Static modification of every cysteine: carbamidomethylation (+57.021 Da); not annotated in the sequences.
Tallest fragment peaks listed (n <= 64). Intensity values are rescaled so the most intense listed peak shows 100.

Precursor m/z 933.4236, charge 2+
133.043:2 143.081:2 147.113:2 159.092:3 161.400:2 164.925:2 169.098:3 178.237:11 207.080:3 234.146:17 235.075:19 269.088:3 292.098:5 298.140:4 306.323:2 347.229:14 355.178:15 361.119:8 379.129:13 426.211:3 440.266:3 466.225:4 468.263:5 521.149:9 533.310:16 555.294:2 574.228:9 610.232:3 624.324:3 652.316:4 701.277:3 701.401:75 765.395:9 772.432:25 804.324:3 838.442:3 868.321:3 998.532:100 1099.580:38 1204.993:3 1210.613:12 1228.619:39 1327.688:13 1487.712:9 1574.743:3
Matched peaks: 133.043 immonium C(cam); 147.113 y(1); 159.092 immonium W; 169.098 internal AP; 207.080 a(2); 234.146 y(2); 235.075 b(2); 292.098 b(3); 298.140 internal PEA; 347.229 y(3); 355.178 internal PAW; 361.119 b(4)-18; 379.129 b(4); 468.263 internal PAWL; 521.149 b(5)-18; 533.310 y(4); 555.294 internal PAWLS; 574.228 b(6)-64; 701.401 y(6); 772.432 y(7); 804.324 b(8)-64; 868.321 b(8); 998.532 y(9); 1099.580 y(10); 1210.613 y(11)-18; 1228.619 y(11); 1327.688 y(12); 1487.712 y(13); 1574.743 y(14)
Leading candidate: M[Oxidation]SGSCVETPEAPAWLSK (confidence 99%)
Molecular formula: C79H124N20O28S2
Monoisotopic mass: 1864.8335 Da
Bonds covered: 13 of 16
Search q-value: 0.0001
Precursor neutral mass: 1864.833 Da

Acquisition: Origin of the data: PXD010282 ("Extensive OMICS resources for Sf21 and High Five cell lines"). Species listed for the study: Spodoptera frugiperda and Trichoplusia ni. The sample: strain: High Five; material: cells; extract: tryptic peptides, high pH reversed-phase prefractionated; method: MaxQuant Andromeda peak list, HCD FTMS. The protein sample was treated with trypsin for digestion. Fragments with a clear isotope pattern were recalculated as singly charged ions.